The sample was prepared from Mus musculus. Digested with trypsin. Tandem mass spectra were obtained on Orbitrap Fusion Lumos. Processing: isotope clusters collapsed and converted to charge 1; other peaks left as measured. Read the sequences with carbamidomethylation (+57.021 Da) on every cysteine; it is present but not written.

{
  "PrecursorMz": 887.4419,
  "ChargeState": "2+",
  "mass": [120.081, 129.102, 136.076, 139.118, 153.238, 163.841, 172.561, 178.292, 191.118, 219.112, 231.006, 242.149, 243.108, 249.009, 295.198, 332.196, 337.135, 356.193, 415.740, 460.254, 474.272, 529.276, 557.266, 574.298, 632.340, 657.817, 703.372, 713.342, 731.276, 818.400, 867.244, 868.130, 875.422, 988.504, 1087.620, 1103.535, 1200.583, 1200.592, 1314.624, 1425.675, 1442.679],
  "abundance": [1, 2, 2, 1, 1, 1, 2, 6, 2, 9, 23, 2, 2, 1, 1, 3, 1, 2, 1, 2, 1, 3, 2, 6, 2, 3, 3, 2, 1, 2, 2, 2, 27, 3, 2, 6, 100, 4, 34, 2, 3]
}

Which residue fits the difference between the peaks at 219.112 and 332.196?
Here the gap is 113.084, a match for leucine or isoleucine (L/I) with its residue mass of 113.084.

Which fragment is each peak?
* 1200.583 = y12
* 1314.624 = y13
* 875.422 = y9
* 219.112 = b2
* 574.298 = b5
* 1103.535 = y11
* 703.372 = y7
* 988.504 = y10
* 657.817 = y13(2+)
* 1442.679 = y14
* 332.196 = b3
* 242.149 = LQ internal
* 557.266 = b5-17
* 460.254 = b4
* 191.118 = a2
* 632.340 = y6
* 356.193 = LQN internal
* 818.400 = y8
* 243.108 = QN internal
* 120.081 = Imm-F

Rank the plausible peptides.
AFLQNPDLGDAASVEAR, 99%